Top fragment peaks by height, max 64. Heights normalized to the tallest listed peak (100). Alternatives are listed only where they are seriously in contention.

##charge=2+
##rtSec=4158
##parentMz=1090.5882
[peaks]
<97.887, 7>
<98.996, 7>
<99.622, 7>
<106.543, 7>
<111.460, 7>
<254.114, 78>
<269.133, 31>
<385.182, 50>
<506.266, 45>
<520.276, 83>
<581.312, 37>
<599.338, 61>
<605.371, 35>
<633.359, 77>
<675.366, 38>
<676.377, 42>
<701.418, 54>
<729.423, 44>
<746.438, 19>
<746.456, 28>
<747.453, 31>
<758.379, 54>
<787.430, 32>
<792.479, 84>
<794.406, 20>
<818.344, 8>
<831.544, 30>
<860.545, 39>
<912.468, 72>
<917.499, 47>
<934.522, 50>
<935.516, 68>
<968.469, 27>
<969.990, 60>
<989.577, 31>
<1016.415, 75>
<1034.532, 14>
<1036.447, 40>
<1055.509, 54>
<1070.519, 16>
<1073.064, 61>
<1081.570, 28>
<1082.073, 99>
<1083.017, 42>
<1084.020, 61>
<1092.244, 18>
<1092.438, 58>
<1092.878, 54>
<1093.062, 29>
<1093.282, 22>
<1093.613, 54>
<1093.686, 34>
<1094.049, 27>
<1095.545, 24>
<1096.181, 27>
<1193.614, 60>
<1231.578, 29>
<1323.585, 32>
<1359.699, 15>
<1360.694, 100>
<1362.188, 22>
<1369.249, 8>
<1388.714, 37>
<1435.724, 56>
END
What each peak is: 1082.073 [parent-NH3++] | 520.276 [b4] | 633.359 [b5] | 912.468 [y14++] | 969.990 [y15++] | 934.522 [y7] | 917.499 [y7-NH3] | 729.423 [b6-NH3] | 787.430 [y6] | 1081.570 [parent-H2O++] | 746.438 [b6]
Rank 1: IKDYLLLEEEFIKNQER (prob. 0.90)
Formula: C99H158N24O31 | Matched intensity: 23% | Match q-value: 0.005 | Measured neutral mass: 2179.162 Da | Residues the ladder does not order: I1-K2, L7-E10, I12-R17

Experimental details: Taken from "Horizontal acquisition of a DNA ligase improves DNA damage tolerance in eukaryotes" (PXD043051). The sample analysed here came from Adineta vaga. Conditions of this sample: material: whole animal soluble protein extract. The protease used was trypsin. Which instrument? timsTOF Pro.